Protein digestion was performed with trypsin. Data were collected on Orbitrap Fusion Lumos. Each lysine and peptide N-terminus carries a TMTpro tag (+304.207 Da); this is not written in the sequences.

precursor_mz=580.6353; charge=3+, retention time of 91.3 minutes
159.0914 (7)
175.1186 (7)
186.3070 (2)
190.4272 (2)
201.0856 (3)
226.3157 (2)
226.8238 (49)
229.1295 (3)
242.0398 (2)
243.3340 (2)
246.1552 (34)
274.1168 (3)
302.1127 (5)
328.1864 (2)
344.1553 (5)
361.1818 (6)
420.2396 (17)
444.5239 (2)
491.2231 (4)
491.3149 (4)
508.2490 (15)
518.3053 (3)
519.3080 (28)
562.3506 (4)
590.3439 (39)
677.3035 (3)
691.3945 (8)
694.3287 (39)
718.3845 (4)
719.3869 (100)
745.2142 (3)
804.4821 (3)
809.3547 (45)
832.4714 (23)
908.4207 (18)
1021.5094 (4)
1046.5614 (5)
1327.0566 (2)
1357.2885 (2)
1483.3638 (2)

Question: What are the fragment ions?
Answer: {"y1+": 175.1186, "y2+": 246.1552, "y3+": 361.1818, "y4+": 508.2490, "y5+": 694.3287, "y6+": 809.3547, "y7+": 908.4207, "y8+": 1021.5094, "b1+": 420.2396, "b2+": 519.3080, "b3+": 590.3439, "b4+": 719.3869, "b5+": 832.4714, "b7+": 1046.5614, "y2-NH3+": 229.1295, "y3-NH3+": 344.1553, "y4-NH3+": 491.2231, "y5-NH3+": 677.3035, "a2+": 491.3149, "a3+": 562.3506, "a4+": 691.3945, "internal-AE": 201.0856, "internal-DW-CO": 274.1168, "internal-DW": 302.1127, "internal-LVD": 328.1864, "W immonium": 159.0914}

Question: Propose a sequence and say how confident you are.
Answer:
  DVAELVDWFDAR (confident, 99%)

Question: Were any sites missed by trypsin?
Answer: None present.

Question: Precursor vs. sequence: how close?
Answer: That is an error of -0.6 ppm, since the calculated m/z is 580.6356.

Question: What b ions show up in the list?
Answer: b1, b2, b3, b4, b5 and b7.

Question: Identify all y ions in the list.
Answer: y1, y2, y3, y4, y5, y6, y7 and y8.